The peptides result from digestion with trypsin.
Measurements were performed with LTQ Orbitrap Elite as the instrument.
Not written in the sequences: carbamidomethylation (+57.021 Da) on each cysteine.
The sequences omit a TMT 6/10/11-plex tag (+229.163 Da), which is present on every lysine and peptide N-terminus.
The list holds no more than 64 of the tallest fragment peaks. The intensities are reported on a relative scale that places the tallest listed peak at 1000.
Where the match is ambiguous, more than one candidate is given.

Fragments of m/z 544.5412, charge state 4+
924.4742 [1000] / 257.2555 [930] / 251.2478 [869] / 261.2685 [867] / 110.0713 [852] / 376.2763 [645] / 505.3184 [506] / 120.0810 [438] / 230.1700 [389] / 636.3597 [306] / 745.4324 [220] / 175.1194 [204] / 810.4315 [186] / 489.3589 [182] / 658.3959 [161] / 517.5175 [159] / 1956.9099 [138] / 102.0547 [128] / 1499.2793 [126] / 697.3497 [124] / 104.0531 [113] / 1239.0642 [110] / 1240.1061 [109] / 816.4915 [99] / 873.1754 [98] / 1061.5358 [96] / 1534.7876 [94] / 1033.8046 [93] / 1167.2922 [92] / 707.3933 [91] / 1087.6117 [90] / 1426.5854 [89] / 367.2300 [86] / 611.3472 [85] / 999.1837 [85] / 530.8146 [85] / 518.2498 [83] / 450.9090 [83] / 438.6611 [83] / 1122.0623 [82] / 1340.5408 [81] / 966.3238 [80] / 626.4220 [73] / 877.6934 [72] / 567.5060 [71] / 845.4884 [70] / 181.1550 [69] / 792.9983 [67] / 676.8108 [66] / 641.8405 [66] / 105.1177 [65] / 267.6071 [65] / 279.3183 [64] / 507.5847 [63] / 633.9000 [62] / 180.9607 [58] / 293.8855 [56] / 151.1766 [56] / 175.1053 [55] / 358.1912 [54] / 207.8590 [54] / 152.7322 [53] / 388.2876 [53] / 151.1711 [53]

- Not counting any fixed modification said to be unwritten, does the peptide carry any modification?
  No reportable modification.

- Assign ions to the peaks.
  [(376.28, "y1"), (505.32, "y2"), (636.36, "y3"), (707.39, "y4"), (367.23, "b1"), (697.35, "b4"), (810.43, "b5"), (924.47, "b6"), (1061.54, "b7"), (102.05, "Imm-E"), (104.05, "Imm-M"), (110.07, "Imm-H"), (120.08, "Imm-F"), (230.17, "cleaved tag")]

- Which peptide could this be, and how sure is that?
  HTDNINHFFIAMEK
Estimated confidence: high, 99%
Could also be: n/a

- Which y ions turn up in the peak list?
  y1, y2, y3 and y4.

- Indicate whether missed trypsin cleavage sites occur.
  Zero.